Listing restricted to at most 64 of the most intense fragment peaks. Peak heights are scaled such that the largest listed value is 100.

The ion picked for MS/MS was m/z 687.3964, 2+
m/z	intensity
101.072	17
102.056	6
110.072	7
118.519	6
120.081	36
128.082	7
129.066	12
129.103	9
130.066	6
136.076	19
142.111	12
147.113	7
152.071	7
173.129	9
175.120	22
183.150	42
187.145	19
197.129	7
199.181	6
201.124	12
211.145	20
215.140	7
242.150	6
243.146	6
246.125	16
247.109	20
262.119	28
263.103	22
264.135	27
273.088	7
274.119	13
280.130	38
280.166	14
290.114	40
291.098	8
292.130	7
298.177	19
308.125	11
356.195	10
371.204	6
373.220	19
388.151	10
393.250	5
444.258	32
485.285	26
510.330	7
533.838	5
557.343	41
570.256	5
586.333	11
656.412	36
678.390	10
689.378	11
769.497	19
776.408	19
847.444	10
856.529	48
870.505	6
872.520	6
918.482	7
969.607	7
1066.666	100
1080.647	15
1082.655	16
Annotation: nothing assigned
Likeliest peptide: unidentified
Measured neutral mass: 1372.778 Da

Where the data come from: The sample was sourced from Homo sapiens. The sample: strain: U2OS Flp-In/T-REx; material: cells, chromatin-enriched fraction; treatment: UV-C irradiation; dose: 20 J/m2; time: 1 h after UV; medium: DMEM with 10% fetal bovine serum. The enzyme used for digestion was trypsin. Acquired on Q Exactive with HCD.